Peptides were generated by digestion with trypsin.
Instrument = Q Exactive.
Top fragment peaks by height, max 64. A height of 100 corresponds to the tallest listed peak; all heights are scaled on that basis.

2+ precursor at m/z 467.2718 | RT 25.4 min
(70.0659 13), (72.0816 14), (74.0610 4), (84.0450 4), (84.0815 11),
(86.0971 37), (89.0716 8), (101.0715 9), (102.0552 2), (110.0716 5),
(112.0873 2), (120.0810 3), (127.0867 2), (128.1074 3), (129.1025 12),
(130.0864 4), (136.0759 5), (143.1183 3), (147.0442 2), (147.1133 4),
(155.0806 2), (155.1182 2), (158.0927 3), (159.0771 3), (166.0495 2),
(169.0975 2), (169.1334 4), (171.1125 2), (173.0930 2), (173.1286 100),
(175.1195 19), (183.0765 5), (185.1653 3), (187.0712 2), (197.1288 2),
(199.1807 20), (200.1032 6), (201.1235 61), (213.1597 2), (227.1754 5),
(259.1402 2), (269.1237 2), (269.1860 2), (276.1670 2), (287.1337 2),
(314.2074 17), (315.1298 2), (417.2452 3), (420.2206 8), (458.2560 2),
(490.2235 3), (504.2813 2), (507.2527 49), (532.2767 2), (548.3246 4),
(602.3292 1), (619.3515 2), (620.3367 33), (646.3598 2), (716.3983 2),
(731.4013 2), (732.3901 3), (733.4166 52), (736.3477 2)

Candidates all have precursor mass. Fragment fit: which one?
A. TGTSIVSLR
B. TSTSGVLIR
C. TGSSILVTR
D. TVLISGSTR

Candidate D: TVLISGSTR.

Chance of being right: 99%
What each peak is: 173.13 -> a2, 201.12 -> b2, 733.42 -> y7, 507.25 -> y5, 86.10 -> imm. L/I, 620.34 -> y6, 199.18 -> internal-LI-CO, 175.12 -> y1, 314.21 -> b3, 72.08 -> imm. V, 420.22 -> y4, 227.18 -> internal-LI, 74.06 -> a1, 490.22 -> y5-NH3, 185.17 -> internal-VL-CO, 158.09 -> y1-NH3, 213.16 -> internal-VL, 276.17 -> y2, 112.09 -> imm. R-NH3, 716.40 -> y7-NH3, 259.14 -> y2-NH3, 602.33 -> y6-H2O
Probable co-eluting peptide: AQSLDIER [z=2] - 200.10 -> b2, 287.13 -> b3, 417.25 -> y3, 532.28 -> y4, 732.39 -> y6